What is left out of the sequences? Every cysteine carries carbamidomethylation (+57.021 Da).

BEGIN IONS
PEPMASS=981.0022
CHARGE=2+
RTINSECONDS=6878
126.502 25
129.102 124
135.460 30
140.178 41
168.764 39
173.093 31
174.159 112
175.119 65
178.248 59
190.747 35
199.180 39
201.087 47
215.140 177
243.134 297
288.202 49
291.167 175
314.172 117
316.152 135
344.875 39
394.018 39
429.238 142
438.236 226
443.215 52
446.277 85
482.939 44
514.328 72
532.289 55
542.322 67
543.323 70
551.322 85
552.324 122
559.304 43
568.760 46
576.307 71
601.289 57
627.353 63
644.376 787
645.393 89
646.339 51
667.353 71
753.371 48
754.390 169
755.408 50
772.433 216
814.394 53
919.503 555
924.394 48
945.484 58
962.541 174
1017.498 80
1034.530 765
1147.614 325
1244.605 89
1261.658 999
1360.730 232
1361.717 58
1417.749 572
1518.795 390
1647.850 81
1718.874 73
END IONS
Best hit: LEAETGVNIDFQPTGTIR
P(correct): 99%
Modifications: none
Formula: C85H137N23O30
Calculated monoisotopic mass: 1959.9902 Da
Precursor mass error: -0.2 ppm
Protein match: Dimethylglycine dehydrogenase, mitochondrial (CELE_Y37E3.17, A0A486WWC6)
Organism: Caenorhabditis elegans
Stretches of unproven order: L1-E2, P13-T14, G15-T16
Ion assignments: 173.093 is internal-EA-CO, 175.119 is y1, 201.087 is internal-EA, 215.140 is a2, 243.134 is b2, 288.202 is y2, 314.172 is b3, 443.215 is b4, 446.277 is y4, 601.289 is b6, 627.353 is y6-NH3, 644.376 is y6, 755.408 is y7-NH3, 772.433 is y7, 814.394 is b8, 919.503 is y8, 1017.498 is y9-NH3, 1034.530 is y9, 1147.614 is y10, 1261.658 is y11, 1360.730 is y12, 1417.749 is y13, 1518.795 is y14, 1647.850 is y15, 1718.874 is y16

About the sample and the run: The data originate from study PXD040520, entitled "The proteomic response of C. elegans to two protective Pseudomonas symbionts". The biological material was derived from Caenorhabditis elegans. The sample: material: whole body; genotype: wild type; treatment: Escherichia coli OP50 (control); time: 12 h post L4 (young adult); medium: peptone-free medium plates. Enzyme used for proteolysis: trypsin. Data were collected with HCD fragmentation on Orbitrap Fusion Lumos.